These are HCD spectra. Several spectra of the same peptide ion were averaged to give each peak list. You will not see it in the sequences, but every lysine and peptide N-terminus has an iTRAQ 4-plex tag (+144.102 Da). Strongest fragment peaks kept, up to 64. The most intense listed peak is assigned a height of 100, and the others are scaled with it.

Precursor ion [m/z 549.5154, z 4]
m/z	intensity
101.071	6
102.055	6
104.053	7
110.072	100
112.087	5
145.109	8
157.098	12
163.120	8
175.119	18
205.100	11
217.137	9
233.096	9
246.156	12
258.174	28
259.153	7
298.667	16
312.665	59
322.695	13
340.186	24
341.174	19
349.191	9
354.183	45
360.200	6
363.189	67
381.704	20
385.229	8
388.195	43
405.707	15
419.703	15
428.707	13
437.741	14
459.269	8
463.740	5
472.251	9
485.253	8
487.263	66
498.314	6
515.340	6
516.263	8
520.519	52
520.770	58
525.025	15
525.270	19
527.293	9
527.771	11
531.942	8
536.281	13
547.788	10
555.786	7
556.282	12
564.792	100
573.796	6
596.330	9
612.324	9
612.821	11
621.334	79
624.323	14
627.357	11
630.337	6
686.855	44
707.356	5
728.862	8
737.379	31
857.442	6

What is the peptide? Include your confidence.
NEVHTMLGQS[+79.9663]TEEIRAR - very high

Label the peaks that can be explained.
101.071	Q immonium
102.055	E immonium
104.053	M immonium
110.072	H immonium
112.087	R-NH3 immonium
145.109	intact tag
175.119	y1
205.100	int. TM-CO
233.096	int. TM
246.156	y2
258.174	y4(2+)
259.153	b1
312.665	b4(2+)
322.695	y5(2+)
354.183	b5-H2O(2+)
360.200	a2
363.189	b5(2+)
385.229	y3-NH3
388.195	b2
419.703	b6-H2O(2+)
428.707	b6(2+)
437.741	y7(2+)
459.269	a3
472.251	y8-H3PO4(2+)
485.253	b7(2+)
487.263	b3
498.314	y4-NH3
515.340	y4
525.025	precursor-H3PO4(4+)
525.270	precursor-H3PO4(4+) isotope
536.281	y9-H3PO4(2+)
564.792	y10-H3PO4(2+)
596.330	a4
621.334	y11-H3PO4(2+)
624.323	b4
627.357	y5-NH3
686.855	y12-H3PO4(2+)
707.356	b5-H2O
737.379	y13-H3PO4(2+)
857.442	y7-NH3

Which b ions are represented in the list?
b1, b2, b3, b4, b5, b6 and b7.

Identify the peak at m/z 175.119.
You are looking at y1 at m/z 175.119, which corresponds to the last residue (R), charge 1+.

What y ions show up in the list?
y1, y2, y4, y5 and y7.

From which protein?
Apolipoprotein E (Apoe, P08226), residues 130 to 146.